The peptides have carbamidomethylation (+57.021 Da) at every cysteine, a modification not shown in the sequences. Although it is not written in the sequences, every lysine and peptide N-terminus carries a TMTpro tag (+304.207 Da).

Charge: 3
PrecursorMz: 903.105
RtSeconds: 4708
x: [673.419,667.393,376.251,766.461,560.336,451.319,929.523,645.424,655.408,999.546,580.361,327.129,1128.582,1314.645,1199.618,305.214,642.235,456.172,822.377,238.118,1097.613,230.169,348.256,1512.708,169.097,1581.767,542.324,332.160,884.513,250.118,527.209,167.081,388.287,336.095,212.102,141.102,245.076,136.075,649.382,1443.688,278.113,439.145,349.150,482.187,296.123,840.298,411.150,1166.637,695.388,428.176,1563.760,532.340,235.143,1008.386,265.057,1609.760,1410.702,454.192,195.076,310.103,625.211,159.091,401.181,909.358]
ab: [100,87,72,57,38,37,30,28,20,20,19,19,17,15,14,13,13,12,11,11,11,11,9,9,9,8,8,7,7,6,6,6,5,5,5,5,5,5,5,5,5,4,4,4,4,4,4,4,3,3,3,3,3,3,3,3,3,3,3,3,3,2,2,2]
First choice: APSLPNDEADES[Phospho]PAYVSEK - near certain, 99%
PTMs: phosphorylation on S12
Molecular formula: C102[13C]14H182N23[15N]4O44P
Calculated mass: 2706.2923 Da
Bond coverage: 15 of 18
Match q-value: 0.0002
From protein: Probable ATP-dependent RNA helicase DDX10 (Ddx10, Q80Y44)
Residues: 538-556
Neutral mass: 2706.293 Da
Order not shown by the fragments: P2-S3, P5-N6, P13-A14
Annotation:
m/z 451.319: y1
m/z 580.361: y2
m/z 667.393: y3
m/z 766.461: y4
m/z 929.523: y5
m/z 1097.613: y7
m/z 376.251: b1
m/z 560.336: b3
m/z 673.419: b4
m/z 884.513: b6
m/z 999.546: b7
m/z 1128.582: b8
m/z 1199.618: b9
m/z 1314.645: b10
m/z 1443.688: b11
m/z 649.382: y3-H2O
m/z 1166.637: y8-H3PO4
m/z 1410.702: y10-H3PO4
m/z 542.324: b3-H2O
m/z 655.408: b4-H2O
m/z 1512.708: b12-H3PO4
m/z 1609.760: b13-H3PO4
m/z 348.256: a1
m/z 532.340: a3
m/z 645.424: a4
m/z 141.102: int. PA-CO
m/z 169.097: int. PA
m/z 212.102: int. PN
m/z 245.076: int. DE
m/z 265.057: int. S[Phospho]P
m/z 327.129: int. PND
m/z 332.160: int. PAY
m/z 336.095: int. S[Phospho]PA
m/z 456.172: int. PNDE
m/z 527.209: int. PNDEA
m/z 642.235: int. PNDEAD
m/z 136.075: immonium Y
m/z 305.214: whole tag

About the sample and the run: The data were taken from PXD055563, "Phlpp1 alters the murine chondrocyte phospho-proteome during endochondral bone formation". The material is from Mus musculus. Proteins were subjected to digestion with trypsin. What were the spectra measured on? Orbitrap Fusion Lumos.